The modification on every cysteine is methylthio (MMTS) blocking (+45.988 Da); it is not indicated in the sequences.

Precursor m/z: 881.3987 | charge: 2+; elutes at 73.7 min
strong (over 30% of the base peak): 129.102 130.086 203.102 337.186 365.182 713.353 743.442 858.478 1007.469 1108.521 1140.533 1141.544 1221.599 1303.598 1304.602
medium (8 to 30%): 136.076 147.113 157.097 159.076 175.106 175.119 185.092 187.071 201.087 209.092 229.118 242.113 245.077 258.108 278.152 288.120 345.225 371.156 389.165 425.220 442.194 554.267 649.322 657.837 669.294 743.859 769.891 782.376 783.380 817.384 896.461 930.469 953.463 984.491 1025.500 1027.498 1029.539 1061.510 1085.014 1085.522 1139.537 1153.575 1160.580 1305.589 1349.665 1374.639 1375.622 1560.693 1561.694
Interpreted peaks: {"y1+": 147.113, "y2+": 278.152, "y3+": 425.220, "y4+": 554.267, "y5+": 669.294, "y6+": 782.376, "y9+": 1139.537, "b2+": 203.102, "b4+": 389.165, "y1-H2O+": 129.102, "y1-NH3+": 130.086, "y8-NH3+": 1007.469, "b2-H2O+": 185.092, "b3-H2O+": 242.113, "b4-H2O+": 371.156, "b5-H2O+": 442.194, "a2+": 175.106, "int(GEA)": 258.108, "int(TGE)": 288.120, "Y immonium": 136.076}
Peptide matches:
#1 TTGEAYDELIDEFMK (99%)
Modified residues: none; Monoisotopic mass: 1760.7815 Da; Cleavages seen: 9 of 14; Residues the ladder does not order: G3-E4, A5-Y6, D7-L9

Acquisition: The sample material stems from Diaphorina citri. Protease used: trypsin. For these measurements the instrument was Q Exactive.